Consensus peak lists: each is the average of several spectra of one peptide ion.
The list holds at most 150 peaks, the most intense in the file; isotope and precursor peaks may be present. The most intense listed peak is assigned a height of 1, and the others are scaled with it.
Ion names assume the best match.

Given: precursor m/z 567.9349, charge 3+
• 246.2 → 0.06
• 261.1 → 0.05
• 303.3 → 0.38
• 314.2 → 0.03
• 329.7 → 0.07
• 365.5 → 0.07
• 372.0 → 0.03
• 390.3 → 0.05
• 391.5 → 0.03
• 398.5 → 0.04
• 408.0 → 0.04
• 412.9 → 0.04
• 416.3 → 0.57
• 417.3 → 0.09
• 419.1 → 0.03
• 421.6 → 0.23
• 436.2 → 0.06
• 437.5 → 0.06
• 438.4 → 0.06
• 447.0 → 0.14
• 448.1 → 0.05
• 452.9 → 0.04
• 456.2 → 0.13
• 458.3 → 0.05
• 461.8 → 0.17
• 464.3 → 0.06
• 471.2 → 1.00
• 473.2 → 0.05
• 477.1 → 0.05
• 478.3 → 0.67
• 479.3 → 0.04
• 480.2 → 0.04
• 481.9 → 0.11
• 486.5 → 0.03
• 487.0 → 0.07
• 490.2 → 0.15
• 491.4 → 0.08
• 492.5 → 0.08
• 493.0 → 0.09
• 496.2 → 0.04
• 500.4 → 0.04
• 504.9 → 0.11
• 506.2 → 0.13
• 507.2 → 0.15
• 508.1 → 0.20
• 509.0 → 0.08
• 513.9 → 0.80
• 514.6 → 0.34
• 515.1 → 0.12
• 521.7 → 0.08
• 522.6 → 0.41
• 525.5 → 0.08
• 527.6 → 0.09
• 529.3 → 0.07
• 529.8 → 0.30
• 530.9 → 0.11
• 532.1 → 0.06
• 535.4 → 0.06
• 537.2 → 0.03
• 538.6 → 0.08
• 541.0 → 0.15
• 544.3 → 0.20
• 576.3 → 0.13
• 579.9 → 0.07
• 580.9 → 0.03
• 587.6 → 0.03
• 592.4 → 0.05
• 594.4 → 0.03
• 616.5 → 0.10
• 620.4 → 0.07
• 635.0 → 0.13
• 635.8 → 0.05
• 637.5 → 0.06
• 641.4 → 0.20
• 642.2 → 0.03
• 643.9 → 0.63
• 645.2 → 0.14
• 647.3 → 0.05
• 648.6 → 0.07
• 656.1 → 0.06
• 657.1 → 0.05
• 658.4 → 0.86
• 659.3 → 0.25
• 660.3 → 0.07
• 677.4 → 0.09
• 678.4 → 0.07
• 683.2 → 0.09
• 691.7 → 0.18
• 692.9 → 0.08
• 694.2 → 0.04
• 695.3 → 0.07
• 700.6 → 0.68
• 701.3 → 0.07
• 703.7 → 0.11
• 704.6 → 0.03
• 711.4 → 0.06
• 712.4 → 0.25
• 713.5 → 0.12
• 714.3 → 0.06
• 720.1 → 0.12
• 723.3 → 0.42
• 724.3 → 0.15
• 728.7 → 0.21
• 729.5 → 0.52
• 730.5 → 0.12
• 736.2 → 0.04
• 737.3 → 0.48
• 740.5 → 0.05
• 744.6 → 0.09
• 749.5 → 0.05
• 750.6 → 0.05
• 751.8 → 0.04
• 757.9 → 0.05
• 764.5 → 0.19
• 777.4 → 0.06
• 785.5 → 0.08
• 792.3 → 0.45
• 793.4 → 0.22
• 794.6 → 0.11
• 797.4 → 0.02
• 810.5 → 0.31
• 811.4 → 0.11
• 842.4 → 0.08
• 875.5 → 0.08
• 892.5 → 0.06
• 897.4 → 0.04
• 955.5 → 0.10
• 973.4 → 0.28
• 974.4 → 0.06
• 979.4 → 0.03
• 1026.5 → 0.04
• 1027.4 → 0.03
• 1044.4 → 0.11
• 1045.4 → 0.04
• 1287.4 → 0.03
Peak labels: 246.2 y2 | 303.3 y3 | 416.3 y4 | 544.3 y5 | 658.4 y6 | 729.5 y7 | 892.5 y8 | 447.0 y8^2 | 490.2 y9^2 | 261.1 b2 | 390.3 b3 | 576.3 b5 | 723.3 b6 | 810.5 b7 | 973.4 b8 | 1044.4 b9 | 522.6 b9^2 | 643.9 b11^2 | 700.6 b12^2 | 764.5 b14^2 | 641.4 y6-NH3 | 875.5 y8-NH3 | 478.3 b8-H2O^2 | 1026.5 b9-H2O | 513.9 b9-H2O^2 | 635.0 b11-H2O^2 | 720.1 b13-H2O^2 | 712.4 y7-NH3 or y13-H2O^2 | 417.3 y4 M+1 | 659.3 y6 M+1 | 724.3 b6 M+1 | 730.5 y7 M+1 | 811.4 b7 M+1 | 974.4 b8 M+1 | 1027.4 b9-H2O M+1 | 1045.4 b9 M+1
Putative IDs:
  M(ox)LEDAFSYANQLGAR - very strong
PTMs: oxidation on M1
Calculated mass: 1700.7828 Da
Bonds covered: 12 of 14
Protein match: Ribonucleoside-diphosphate reductase 2 subunit alpha (nrdE, P39452)
Position in protein: 237-251

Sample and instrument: The sample analysed here came from Escherichia coli. Fragmented by CID. The fragment scans are low resolution (about ±0.5 m/z).